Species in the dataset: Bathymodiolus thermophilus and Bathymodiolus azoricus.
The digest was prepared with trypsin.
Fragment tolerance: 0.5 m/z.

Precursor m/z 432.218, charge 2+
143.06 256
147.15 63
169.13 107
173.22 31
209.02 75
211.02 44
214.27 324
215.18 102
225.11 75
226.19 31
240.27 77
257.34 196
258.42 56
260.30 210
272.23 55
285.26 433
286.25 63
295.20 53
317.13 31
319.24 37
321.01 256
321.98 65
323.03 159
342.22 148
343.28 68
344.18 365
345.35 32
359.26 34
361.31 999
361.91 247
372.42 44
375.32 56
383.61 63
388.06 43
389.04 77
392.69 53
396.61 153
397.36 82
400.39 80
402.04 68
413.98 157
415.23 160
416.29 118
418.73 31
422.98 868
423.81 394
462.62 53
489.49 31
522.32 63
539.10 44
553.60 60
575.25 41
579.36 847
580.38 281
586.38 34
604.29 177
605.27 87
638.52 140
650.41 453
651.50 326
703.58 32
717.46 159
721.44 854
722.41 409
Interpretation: AAAAGM(ox)DIK
Estimated confidence: almost certain
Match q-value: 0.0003 | Order not fixed by the main ion series: none
Marked peaks: 143.06 -> b2 | 147.15 -> y1 | 214.27 -> b3 | 260.30 -> y2 | 285.26 -> b4 | 342.22 -> b5 | 361.31 -> y7^2+ | 375.32 -> y3 | 422.98 -> prec-H2O^2+ | 522.32 -> y4 | 579.36 -> y5 | 580.38 -> y5 M+1 | 586.38 -> b7-H2O | 604.29 -> b7 | 605.27 -> b7 M+1 | 650.41 -> y6 | 717.46 -> b8 | 721.44 -> y7 | 722.41 -> y7 M+1